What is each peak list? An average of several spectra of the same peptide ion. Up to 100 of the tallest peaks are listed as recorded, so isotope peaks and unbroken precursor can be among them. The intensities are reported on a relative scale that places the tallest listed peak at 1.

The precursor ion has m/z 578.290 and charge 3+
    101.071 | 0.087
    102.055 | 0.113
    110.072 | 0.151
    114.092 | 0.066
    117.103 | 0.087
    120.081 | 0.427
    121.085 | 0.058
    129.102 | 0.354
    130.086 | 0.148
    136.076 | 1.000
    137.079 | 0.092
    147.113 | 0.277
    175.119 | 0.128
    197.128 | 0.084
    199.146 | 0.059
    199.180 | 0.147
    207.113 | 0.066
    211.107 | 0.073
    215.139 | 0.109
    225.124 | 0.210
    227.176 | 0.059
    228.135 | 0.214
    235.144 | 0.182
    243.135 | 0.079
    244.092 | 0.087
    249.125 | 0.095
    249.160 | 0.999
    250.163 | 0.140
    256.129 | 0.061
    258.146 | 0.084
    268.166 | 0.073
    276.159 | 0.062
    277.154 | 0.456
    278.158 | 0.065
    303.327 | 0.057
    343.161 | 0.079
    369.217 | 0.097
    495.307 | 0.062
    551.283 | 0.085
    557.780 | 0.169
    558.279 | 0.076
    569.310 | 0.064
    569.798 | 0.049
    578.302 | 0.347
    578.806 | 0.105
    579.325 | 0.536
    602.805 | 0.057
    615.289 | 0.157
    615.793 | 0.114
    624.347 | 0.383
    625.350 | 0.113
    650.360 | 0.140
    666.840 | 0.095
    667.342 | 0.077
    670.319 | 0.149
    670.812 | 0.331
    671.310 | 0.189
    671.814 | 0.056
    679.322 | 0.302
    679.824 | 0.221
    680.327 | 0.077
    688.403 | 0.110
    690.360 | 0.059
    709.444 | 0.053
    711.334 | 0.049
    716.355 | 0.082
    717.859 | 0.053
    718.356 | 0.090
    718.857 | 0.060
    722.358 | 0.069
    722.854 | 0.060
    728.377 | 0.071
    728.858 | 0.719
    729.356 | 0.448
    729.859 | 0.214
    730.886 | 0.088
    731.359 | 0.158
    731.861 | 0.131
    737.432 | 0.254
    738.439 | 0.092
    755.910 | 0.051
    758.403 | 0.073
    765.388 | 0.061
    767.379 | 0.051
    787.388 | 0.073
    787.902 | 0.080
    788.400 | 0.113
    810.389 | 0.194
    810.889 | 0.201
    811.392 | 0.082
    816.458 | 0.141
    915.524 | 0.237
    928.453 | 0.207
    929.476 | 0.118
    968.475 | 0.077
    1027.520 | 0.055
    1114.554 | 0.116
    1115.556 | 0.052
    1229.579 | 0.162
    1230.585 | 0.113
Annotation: y1 +K 147.113, y2 +E 276.159, y5 +RFA 650.360, y6 +D 765.388, y7 +Y 928.453, y8 +V 1027.520, y9 +S 1114.554, y9^2 557.780, y10 +D 1229.579, y10^2 615.289, y11^2 +Q 679.322, y12^2 +V 728.858, y13^2 +Y 810.389, b2 +LY 277.154, b8 968.475, y1-18 129.102, y1-17 130.086, y2-18 258.146, y11-18^2 670.319, y11-17^2 670.812, a2 249.160, VQ internal 228.135, QD internal 244.092, VQD internal 343.161, Q immonium 101.071, E immonium 102.055, F immonium 120.081, Y immonium 136.076, F immonium 13C 121.085, Y immonium 13C 137.079, a2 13C 250.163, b2 13C 278.158, y9^2 13C 558.279, y10^2 13C 615.793, y11-17^2 13C 671.310, y11-17^2 13C2 671.814, y11^2 13C 679.824, y11^2 13C2 680.327, y12^2 13C 729.356, y12^2 13C2 729.859, y13^2 13C 810.889, y13^2 13C2 811.392, y9 13C 1115.556, y10 13C 1230.585
Sequences that fit:
- LYVQDSVYDRFAEK, 0.99
Mods: none
Chemical formula: C79H117N19O25
Calculated monoisotopic mass: 1731.8468 Da
Share of listed intensity explained: 60%
Backbone bonds with an ion: 11 of 13

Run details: Origin (species): Escherichia coli. Spectra were acquired by HCD fragmentation.